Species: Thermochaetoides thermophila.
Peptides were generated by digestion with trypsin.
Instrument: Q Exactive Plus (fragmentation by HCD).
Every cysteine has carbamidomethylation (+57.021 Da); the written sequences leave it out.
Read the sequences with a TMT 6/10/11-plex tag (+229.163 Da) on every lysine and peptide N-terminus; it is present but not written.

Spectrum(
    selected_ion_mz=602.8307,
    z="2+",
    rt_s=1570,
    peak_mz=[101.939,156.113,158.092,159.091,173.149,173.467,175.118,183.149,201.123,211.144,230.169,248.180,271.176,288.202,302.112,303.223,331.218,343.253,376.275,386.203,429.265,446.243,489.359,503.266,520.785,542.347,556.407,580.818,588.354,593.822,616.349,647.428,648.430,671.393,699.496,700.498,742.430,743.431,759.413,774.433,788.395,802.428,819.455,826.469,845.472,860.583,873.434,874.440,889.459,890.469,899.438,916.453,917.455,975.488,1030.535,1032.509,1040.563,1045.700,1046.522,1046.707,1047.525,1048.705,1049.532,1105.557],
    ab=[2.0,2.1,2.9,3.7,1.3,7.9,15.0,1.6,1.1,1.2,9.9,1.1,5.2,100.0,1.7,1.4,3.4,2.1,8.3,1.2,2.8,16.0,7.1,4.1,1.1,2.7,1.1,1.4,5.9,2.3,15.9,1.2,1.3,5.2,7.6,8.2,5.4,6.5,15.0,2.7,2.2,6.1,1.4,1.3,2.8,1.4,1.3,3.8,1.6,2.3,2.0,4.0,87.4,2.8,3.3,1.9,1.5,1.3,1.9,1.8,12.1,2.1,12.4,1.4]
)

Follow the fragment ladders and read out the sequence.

Neutral precursor mass: 1203.647 Da, from m/z 602.8307 at charge 2+.

Here is the y series, read from the C-terminus and starting from water plus a proton (19.018):
y1 175.118: +156.100 = R
y2 288.202: +113.084 = L/I
y(n) 759.413: +471.211 = an unassigned stretch
y(n) 874.440: +115.027 = D
Step from the final y ion to the whole peptide (MH+): 330.21 = T with the terminal +229.16

b ladder from the N-terminus, baseline proton = 1.007:
b1 331.218: +330.211 = T with the terminal +229.16
b2 446.243: +115.025 = D
b3 503.266: +57.023 = G
b4 616.349: +113.083 = L/I
b5 802.428: +186.079 = W
b6 917.455: +115.027 = D
b7 1030.535: +113.080 = L/I
Last b ion to whole peptide (MH+, less water): 156.11 = R

With a calculated mass of 1203.645 Da, TDGLWDLR is the matched peptide. The mass differences alone cannot distinguish L from I.

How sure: 0.99
Ion assignments:
175.118 y1 +R
288.202 y2 +L
759.413 y6
874.440 y7 +D
331.218 b1 +T
446.243 b2 +D
503.266 b3 +G
616.349 b4 +L
802.428 b5 +W
917.455 b6 +D
1030.535 b7 +L
158.092 y1-NH3
271.176 y2-NH3
386.203 y3-NH3
899.438 b6-H2O
303.223 a1
588.354 a4
774.433 a5
593.822 p-H2O^2
302.112 int WD
159.091 immonium W
230.169 intact tag
Likely co-fragmented peptide: AQLEAM[Oxidation]VDPLIK (3+), giving y1 376.275, b2 429.265, y2 489.359, b3 542.347, b4 671.393, y4 699.496, b5 742.430, b6 889.459